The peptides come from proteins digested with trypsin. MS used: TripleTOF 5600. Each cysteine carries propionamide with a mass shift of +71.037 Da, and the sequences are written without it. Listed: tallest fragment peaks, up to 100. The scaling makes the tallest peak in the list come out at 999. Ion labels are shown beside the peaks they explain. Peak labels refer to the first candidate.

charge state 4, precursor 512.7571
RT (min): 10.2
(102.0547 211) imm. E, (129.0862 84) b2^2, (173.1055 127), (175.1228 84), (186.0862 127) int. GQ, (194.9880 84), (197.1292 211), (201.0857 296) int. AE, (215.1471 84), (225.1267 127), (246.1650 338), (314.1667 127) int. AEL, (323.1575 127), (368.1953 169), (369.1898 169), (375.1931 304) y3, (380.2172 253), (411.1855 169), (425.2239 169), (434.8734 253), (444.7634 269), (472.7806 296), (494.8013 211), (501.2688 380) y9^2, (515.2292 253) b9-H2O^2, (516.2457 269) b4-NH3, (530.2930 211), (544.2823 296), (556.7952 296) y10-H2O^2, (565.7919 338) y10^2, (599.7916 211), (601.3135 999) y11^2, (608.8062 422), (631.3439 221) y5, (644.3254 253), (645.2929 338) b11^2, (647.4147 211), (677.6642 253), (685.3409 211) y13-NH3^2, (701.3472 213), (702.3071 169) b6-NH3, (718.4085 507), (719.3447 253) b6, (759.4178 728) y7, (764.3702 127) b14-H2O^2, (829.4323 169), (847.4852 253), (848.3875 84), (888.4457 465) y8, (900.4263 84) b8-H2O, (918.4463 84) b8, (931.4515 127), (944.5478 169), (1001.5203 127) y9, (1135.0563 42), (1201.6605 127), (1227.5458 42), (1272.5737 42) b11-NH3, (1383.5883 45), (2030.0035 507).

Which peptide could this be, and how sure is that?
* QKFEEGQAELEGAQKEAR - 0.99

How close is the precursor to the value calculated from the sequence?
Theoretical m/z = 512.7565, thus error = +1.1 ppm.